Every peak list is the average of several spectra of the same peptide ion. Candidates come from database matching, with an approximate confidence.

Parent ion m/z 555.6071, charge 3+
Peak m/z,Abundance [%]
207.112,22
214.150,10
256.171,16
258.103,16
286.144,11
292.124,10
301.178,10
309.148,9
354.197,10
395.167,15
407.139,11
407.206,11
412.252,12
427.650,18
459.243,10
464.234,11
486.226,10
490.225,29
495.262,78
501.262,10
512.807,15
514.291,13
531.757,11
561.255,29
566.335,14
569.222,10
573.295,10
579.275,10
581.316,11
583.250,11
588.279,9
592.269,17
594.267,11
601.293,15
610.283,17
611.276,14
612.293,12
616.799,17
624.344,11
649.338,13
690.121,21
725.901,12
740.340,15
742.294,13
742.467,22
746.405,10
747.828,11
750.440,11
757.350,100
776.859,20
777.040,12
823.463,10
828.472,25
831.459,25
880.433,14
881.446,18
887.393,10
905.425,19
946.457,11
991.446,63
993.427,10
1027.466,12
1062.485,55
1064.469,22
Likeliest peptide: IGDFGLASFFDPNHK
Posterior probability: 99%
Close rivals: none
Chemical formula: C78H109N19O22
Cleavages seen: 9 of 14
Order not fixed by the main ion series: I1-G2, S8-F9, P12-K15
Identified fragments:
m/z 286.144: b3
m/z 490.225: b5
m/z 495.262: y4
m/z 531.757: y9^2
m/z 579.275: y10-18^2
m/z 588.279: y10^2
m/z 592.269: y5-18
m/z 610.283: y5
m/z 616.799: y11^2
m/z 740.340: y6-17
m/z 747.828: y13^2
m/z 757.350: y6
m/z 887.393: y7-17
m/z 991.446: y8
m/z 1062.485: y9

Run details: Sample origin: Zea mays. Fragmentation = CID.